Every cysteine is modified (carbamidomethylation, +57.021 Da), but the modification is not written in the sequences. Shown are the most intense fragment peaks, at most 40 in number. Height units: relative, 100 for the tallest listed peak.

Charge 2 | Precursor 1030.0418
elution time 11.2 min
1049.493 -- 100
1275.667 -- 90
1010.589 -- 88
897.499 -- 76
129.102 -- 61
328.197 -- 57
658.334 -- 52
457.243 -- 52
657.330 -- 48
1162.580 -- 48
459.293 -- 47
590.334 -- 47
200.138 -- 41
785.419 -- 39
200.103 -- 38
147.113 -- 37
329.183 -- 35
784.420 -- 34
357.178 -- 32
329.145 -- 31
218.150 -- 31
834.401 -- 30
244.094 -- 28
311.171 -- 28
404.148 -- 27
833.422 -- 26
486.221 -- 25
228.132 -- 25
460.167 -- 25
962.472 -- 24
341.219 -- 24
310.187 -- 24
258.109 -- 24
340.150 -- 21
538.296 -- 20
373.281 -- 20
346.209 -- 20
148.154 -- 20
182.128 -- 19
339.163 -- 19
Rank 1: KAQEVEVLLSENEMLQAK
Certainty: firm
PTMs: none | Calculated mass: 2058.0667 Da | Mass error: +1.1 ppm | Bond coverage: 13 of 17 | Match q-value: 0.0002 | Measured neutral mass: 2058.069 Da
Fragment ions:
y(1)-H2O+	129.102
y(1)+	147.113
b(2)-H2O+	182.128
int. AQ	200.103
b(2)+	200.138
y(2)+	218.150
int. EN	244.094
int. QE	258.109
b(3)-H2O+	310.187
b(3)-NH3+	311.171
b(3)+	328.197
int. AQE	329.145
y(3)-NH3+	329.183
y(3)+	346.209
int. QEV	357.178
b(4)+	457.243
y(4)+	459.293
int. SENE	460.167
int. QEVE	486.221
b(5)-H2O+	538.296
y(5)+	590.334
b(7)+	784.420
y(7)+	833.422
b(8)+	897.499
y(8)+	962.472
b(9)+	1010.589
y(9)+	1049.493
y(10)+	1162.580
y(11)+	1275.667

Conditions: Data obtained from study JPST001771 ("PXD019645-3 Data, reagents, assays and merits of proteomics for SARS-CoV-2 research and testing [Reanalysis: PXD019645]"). Conditions of this sample: material: cells. The protease used was trypsin. The instrument in this experiment was Orbitrap Fusion Lumos.